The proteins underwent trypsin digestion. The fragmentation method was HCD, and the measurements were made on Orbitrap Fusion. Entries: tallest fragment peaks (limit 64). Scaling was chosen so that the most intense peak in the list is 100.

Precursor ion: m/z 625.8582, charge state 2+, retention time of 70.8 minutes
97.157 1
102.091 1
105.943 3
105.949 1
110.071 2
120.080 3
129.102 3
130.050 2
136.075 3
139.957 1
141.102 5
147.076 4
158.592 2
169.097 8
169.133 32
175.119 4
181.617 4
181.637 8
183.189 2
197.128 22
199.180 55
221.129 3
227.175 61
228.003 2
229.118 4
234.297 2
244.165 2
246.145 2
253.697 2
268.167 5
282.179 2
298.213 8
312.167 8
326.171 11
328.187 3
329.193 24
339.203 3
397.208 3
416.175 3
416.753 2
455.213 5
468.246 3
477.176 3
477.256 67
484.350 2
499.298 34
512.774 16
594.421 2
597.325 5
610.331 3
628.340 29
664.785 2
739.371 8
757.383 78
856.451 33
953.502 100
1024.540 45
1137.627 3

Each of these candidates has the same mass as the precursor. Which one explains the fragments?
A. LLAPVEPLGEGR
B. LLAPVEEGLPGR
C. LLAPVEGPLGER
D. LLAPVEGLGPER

B

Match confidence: firm
Fragment assignments:
mz,ion
175.12,y1
329.19,y3
499.30,y5
628.34,y6
757.38,y7
856.45,y8
953.50,y9
477.26,y9^2
1024.54,y10
512.77,y10^2
1137.63,y11
227.18,b2
298.21,b3
312.17,y3-17
610.33,y6-18
739.37,y7-18
468.25,y9-18^2
199.18,a2
141.10,internal AP-28
169.10,internal AP
169.13,internal PV-28
197.13,internal PV
229.12,internal VE
268.17,internal APV
282.18,internal LAP
326.17,internal PVE
397.21,internal APVE
455.21,internal PVEE